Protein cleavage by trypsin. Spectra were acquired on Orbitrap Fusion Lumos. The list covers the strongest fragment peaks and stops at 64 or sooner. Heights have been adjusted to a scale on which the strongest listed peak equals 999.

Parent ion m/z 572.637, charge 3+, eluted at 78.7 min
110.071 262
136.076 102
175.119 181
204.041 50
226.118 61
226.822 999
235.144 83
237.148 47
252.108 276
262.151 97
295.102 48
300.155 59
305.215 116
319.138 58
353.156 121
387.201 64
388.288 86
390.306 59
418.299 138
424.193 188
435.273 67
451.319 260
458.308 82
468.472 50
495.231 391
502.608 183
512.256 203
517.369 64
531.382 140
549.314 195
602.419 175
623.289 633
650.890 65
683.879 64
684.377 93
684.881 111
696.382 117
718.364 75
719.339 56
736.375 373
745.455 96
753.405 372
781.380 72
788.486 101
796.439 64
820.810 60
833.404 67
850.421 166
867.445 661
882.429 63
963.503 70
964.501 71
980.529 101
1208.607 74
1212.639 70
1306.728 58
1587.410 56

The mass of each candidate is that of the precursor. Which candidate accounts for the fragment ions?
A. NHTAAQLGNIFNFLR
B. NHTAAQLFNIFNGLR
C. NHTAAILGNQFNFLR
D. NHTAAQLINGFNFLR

The peptide is NHTAAQLINGFNFLR (D).

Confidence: near certain, 99%
Annotated peaks: [(110.071, "imm(H)"), (175.119, "y1"), (252.108, "b2"), (319.138, "int NGF"), (353.156, "b3"), (424.193, "b4"), (435.273, "y3"), (495.231, "b5"), (549.314, "y4"), (623.289, "b6"), (696.382, "y5"), (718.364, "b7-H2O"), (736.375, "b7"), (753.405, "y6"), (850.421, "y7-NH3"), (867.445, "y7"), (963.503, "b9"), (964.501, "b9 M+1"), (980.529, "y8")]